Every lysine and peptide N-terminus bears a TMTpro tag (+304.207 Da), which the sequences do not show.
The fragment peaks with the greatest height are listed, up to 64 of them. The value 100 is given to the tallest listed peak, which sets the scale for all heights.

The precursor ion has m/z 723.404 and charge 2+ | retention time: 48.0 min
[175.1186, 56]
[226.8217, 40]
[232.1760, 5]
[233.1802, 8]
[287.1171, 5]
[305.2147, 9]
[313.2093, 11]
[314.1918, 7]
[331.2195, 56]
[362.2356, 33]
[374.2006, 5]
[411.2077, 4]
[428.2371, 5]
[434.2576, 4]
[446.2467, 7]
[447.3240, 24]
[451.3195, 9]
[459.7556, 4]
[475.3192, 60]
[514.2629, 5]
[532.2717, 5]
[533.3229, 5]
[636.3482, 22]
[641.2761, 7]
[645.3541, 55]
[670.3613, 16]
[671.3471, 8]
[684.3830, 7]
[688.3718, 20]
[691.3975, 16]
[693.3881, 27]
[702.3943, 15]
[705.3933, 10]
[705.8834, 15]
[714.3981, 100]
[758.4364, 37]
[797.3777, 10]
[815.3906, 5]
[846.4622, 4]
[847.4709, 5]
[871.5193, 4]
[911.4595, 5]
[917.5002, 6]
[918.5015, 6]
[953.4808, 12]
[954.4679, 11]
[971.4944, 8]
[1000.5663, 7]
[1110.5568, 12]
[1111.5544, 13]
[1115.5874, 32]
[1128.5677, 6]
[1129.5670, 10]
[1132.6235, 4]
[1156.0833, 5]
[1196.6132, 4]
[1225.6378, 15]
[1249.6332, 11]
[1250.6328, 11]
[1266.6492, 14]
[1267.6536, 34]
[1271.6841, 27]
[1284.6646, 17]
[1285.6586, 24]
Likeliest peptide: GIPADLEDRR (prob. 0.99)
Modifications: only the fixed ones
Calculated monoisotopic mass: 1444.7959 Da
Intensity explained: 56%
Bonds covered: 7 of 9
Order taken from the database: P3-D5
Marked peaks:
mz,ion
714.40,prec-H2O++
475.32,b2
331.22,y2
175.12,y1
758.44,b5
362.24,b1
1115.59,b8
1271.68,b9
447.32,a2
636.35,b9++
688.37,y5
670.36,y5-H2O
953.48,y8-H2O
313.21,y2-H2O
954.47,y8-NH3
305.21,cleaved tag
671.35,y5-NH3
971.49,y8
641.28,int PADLED
1000.57,b7
446.25,y3
314.19,y2-NH3
514.26,int LEDR
428.24,y3-H2O
871.52,b6

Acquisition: Digest: trypsin. The peptides were measured on Orbitrap Fusion Lumos.